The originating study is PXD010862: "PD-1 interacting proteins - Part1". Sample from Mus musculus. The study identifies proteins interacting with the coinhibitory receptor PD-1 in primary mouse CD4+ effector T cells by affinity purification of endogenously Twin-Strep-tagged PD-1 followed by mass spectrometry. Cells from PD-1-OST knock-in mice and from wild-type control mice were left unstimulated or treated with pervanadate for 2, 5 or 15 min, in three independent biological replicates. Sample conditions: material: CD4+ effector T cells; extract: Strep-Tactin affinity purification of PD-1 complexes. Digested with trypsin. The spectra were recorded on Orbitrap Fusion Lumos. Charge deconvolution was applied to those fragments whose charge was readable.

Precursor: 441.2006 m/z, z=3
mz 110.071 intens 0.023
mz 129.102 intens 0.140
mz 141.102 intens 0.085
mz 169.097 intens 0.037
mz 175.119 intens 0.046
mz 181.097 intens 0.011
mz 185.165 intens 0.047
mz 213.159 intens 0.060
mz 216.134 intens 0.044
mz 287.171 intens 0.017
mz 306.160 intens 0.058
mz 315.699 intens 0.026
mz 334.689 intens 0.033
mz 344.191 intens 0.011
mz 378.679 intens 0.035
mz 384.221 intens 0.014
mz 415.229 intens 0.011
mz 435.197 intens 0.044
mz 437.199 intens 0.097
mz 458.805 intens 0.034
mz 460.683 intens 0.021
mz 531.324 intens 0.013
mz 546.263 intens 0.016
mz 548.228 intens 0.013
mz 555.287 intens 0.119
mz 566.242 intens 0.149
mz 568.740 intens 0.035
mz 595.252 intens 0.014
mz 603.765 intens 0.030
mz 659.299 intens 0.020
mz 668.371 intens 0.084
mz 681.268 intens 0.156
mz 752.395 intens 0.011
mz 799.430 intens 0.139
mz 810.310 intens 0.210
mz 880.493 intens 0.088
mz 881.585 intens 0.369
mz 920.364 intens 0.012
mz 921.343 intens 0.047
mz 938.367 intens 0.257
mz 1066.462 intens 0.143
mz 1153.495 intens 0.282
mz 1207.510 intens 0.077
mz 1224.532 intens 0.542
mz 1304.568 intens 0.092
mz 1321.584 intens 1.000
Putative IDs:
1) PASKQEDEMMR (confidence 99%)
Mods: none
Chemical formula: C52H88N16O20S2
Matched intensity: 72%
Stretches of unproven order: none
Identified fragments:
* 175.119 = y1
* 306.160 = y2
* 437.199 = y3
* 566.242 = y4
* 681.268 = y5
* 810.310 = y6
* 938.367 = y7
* 1066.462 = y8
* 1153.495 = y9
* 1224.532 = y10
* 169.097 = b2
* 384.221 = b4
* 378.679 = b7++
* 548.228 = y4-H2O
* 920.364 = y7-H2O
* 921.343 = y7-NH3
* 460.683 = y7-H2O++
* 568.740 = y9-NH3++
* 1207.510 = y10-NH3
* 603.765 = y10-H2O++
* 141.102 = a2
* 435.197 = p-H2O+++
* 1321.584 = p
* 216.134 = internal-SK
* 287.171 = internal-ASK
* 344.191 = internal-SKQ
* 415.229 = internal-ASKQ